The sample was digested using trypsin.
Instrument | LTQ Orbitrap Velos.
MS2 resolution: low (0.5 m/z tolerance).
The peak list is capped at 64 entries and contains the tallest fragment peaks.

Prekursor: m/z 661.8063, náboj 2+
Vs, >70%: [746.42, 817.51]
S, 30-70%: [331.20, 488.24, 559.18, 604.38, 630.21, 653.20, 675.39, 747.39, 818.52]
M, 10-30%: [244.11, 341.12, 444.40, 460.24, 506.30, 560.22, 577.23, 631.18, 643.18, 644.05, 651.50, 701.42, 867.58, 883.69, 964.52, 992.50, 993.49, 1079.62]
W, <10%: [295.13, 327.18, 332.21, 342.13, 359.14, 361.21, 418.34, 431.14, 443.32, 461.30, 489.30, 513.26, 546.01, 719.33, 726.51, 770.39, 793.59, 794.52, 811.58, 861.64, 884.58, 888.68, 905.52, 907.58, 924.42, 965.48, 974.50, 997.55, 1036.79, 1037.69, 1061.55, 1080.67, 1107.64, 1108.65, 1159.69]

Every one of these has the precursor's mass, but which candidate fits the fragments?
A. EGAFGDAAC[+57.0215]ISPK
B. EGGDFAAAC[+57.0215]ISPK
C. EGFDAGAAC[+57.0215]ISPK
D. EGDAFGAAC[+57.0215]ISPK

The answer is B. How many b and y ions match? 12 for A, 14 for B, 10 for C and 10 for D.

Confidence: 99%
Interpreted peaks:
746.42: y7
817.51: y8
675.39: y6
559.18: b6-H2O
604.38: y5
331.20: y3
488.24: b5-H2O
747.39: y7 isotope
653.20: precursor-H2O++
818.52: y8 isotope
1079.62: y10
701.42: b8-H2O
964.52: y9
992.50: b10
560.22: b6-H2O isotope
577.23: b6
444.40: y4
506.30: b5
993.49: b10 isotope
341.12: b4-H2O
244.11: b3
965.48: y9 isotope
719.33: b8
974.50: b10-H2O
489.30: b5-H2O isotope
359.14: b4
1080.67: y10 isotope